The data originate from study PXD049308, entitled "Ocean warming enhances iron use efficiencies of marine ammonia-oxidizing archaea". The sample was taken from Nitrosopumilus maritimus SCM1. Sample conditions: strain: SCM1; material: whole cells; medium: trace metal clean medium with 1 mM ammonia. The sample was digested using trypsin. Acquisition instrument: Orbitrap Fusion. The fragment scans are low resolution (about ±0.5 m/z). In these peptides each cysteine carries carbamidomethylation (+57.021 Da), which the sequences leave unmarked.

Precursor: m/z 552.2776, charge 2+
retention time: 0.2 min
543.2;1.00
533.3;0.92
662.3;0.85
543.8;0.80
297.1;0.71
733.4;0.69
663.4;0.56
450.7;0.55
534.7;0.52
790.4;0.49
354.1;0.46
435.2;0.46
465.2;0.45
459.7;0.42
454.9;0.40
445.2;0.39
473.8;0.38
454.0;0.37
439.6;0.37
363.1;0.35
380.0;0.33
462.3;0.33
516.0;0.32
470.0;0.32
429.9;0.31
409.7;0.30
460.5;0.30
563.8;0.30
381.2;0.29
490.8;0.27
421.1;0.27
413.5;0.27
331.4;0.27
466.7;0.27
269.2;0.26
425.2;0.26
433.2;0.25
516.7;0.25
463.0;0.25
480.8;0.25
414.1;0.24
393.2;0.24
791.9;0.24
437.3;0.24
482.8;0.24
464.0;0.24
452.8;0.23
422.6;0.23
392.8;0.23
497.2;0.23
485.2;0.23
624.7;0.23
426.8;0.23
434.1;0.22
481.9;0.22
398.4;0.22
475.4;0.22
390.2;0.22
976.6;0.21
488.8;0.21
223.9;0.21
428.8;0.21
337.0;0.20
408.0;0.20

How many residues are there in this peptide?
Its length is 11 residues.

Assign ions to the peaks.
- y3, 363.1
- y5, 533.3
- y6, 662.3
- y7, 733.4
- y8, 790.4
- y9 2+, 459.7
- b3-NH3, 297.1
- b5-NH3, 425.2
- precursor-H2O 2+, 543.2

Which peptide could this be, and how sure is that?
QGQGAEVASTR
How sure: 0.99

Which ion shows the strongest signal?
Assignment for m/z 543.2: precursor-H2O 2+, i.e. the whole peptide after loss of water.

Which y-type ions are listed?
y3, y5, y6, y7, y8 and y9.